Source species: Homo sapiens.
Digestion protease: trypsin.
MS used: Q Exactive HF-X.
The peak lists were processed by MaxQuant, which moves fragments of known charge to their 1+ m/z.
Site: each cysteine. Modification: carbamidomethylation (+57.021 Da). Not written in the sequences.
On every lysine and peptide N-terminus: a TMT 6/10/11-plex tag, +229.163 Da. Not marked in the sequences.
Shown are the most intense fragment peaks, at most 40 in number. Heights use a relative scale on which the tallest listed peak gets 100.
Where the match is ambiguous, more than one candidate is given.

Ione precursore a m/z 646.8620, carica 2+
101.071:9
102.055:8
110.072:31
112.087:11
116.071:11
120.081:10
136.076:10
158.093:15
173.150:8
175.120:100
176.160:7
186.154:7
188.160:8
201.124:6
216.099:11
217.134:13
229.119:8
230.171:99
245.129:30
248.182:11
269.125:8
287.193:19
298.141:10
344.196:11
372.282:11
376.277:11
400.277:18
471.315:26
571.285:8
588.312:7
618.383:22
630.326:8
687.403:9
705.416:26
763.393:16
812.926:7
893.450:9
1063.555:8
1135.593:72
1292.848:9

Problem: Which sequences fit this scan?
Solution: GLAFSPTSQR
Confidence: 99%

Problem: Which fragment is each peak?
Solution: 101.07 = immonium Q, 112.09 = immonium R-NH3, 120.08 = immonium F, 158.09 = y(1)-NH3, 175.12 = y(1), 230.17 = cleaved tag, 287.19 = b(1), 372.28 = a(2), 400.28 = b(2), 471.32 = b(3), 571.29 = y(5)-NH3, 588.31 = y(5), 618.38 = b(4), 687.40 = b(5)-H2O, 705.42 = b(5), 893.45 = y(8)

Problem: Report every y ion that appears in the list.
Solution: y1, y5 and y8.